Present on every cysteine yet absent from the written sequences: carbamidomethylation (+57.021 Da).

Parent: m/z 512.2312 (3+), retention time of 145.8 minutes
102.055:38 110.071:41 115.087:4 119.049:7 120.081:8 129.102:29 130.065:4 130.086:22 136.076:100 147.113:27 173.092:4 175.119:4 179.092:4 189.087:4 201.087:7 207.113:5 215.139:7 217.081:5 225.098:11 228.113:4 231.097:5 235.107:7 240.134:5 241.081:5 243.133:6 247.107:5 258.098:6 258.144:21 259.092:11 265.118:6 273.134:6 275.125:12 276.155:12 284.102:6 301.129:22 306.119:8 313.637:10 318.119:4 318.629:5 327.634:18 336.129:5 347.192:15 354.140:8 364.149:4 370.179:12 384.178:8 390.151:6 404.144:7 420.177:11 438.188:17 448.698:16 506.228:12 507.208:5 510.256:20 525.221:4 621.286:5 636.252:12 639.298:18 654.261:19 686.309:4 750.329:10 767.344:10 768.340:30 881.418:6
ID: YHHSEIEEYAEK
Confidence: 99%
Modifications: none
Elemental formula: C68H95N17O24
Error: -1.2 ppm
Explained intensity: 86%
Backbone bonds with an ion: 11 of 11
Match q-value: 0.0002
Organism: Brugia malayi
Stretches of unproven order: none
Fragment assignments: [(136.076, "imm. Y"), (110.071, "imm. H"), (102.055, "imm. E"), (768.340, "y6"), (129.102, "y1-H2O"), (147.113, "y1"), (301.129, "b2"), (130.086, "y1-NH3"), (258.144, "y2-H2O"), (510.256, "y4"), (654.261, "b5"), (327.634, "b5²⁺"), (639.298, "y5"), (438.188, "b3"), (448.698, "b7²⁺"), (347.192, "y3"), (276.155, "y2"), (275.125, "internal HH"), (636.252, "b5-H2O"), (506.228, "precursor-H2O³⁺"), (225.098, "internal HS"), (259.092, "internal EE"), (420.177, "b3-H2O"), (767.344, "b6"), (750.329, "y6-H2O"), (354.140, "internal HSE"), (384.178, "b6²⁺"), (201.087, "internal AE"), (235.107, "internal YA"), (215.139, "internal EI-CO"), (273.134, "a2"), (881.418, "y7"), (243.133, "internal EI"), (318.629, "b5-H2O²⁺"), (207.113, "internal YA-CO"), (217.081, "internal SE"), (336.129, "internal HSE-H2O"), (507.208, "b4-H2O"), (241.081, "internal EE-H2O"), (621.286, "y5-H2O"), (231.097, "internal EE-CO"), (173.092, "internal AE-CO"), (525.221, "b4"), (364.149, "internal EYA"), (686.309, "y11²⁺"), (189.087, "internal SE-CO")]

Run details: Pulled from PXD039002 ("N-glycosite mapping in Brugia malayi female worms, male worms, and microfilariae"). The sample under study is from Brugia malayi. Recorded for this sample: material: whole worms; time: adult male; treatment: PNGase F deglycosylation in 18O water; extract: total tryptic peptides (no enrichment). The proteins had been digested by trypsin. Measured on Q Exactive.